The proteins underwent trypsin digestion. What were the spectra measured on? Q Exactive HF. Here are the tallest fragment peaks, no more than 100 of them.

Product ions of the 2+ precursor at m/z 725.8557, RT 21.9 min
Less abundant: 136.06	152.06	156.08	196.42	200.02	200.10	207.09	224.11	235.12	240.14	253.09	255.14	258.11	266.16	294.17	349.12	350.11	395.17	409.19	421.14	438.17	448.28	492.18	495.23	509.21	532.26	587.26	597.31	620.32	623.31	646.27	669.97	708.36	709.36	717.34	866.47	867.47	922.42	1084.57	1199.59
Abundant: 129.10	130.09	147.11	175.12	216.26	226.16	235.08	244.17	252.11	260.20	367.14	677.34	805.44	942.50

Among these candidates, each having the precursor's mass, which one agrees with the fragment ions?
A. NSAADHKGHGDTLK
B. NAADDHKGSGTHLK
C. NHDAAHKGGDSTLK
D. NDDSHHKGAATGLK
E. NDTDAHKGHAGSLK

Chosen: C (NHDAAHKGGDSTLK). Ion matches (b and y): 2 for A, 2 for B, 14 for C, 2 for D and 2 for E.

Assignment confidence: 99%
Marked peaks: {"129.10": "y(1)-H2O", "130.09": "y(1)-NH3", "147.11": "y(1)", "224.11": "a(2)", "235.08": "b(2)-NH3", "252.11": "b(2)", "253.09": "HD internal", "258.11": "DAA internal", "260.20": "y(2)", "266.16": "HK internal", "349.12": "b(3)-H2O", "350.11": "b(3)-NH3", "367.14": "b(3)", "395.17": "HDAA internal", "421.14": "b(4)-NH3", "438.17": "b(4)", "448.28": "y(4)", "492.18": "b(5)-NH3", "509.21": "b(5)", "587.26": "b(12)-H2O++", "620.32": "y(6)", "646.27": "b(6)", "677.34": "y(7)", "717.34": "precursor-NH3++", "805.44": "y(8)", "942.50": "y(9)", "1084.57": "y(11)", "1199.59": "y(12)"}